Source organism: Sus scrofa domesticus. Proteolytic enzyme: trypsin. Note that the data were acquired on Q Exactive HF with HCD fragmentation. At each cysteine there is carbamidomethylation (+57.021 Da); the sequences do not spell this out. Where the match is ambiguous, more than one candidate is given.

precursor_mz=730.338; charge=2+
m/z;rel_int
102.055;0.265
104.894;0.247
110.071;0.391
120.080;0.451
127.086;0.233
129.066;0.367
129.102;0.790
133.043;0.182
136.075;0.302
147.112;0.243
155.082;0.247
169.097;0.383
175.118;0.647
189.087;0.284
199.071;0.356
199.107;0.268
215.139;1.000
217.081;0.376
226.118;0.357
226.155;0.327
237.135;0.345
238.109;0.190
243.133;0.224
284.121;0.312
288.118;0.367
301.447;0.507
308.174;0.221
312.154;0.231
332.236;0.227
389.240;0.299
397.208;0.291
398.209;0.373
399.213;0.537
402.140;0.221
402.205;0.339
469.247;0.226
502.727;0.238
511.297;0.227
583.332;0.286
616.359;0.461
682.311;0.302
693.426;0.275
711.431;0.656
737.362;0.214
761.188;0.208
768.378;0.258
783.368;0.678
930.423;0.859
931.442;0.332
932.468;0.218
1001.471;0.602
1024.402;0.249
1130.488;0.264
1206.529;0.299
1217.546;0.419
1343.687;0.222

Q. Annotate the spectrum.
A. [(175.118, "y1"), (682.311, "y6"), (783.368, "y7"), (930.423, "y8"), (1001.471, "y9"), (1217.546, "y11"), (243.133, "b2"), (312.154, "b3-H2O"), (102.055, "a1"), (215.139, "a2"), (288.118, "SEA internal"), (120.080, "imm. F")]

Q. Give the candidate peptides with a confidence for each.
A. EISEAFTSTGFDR, confident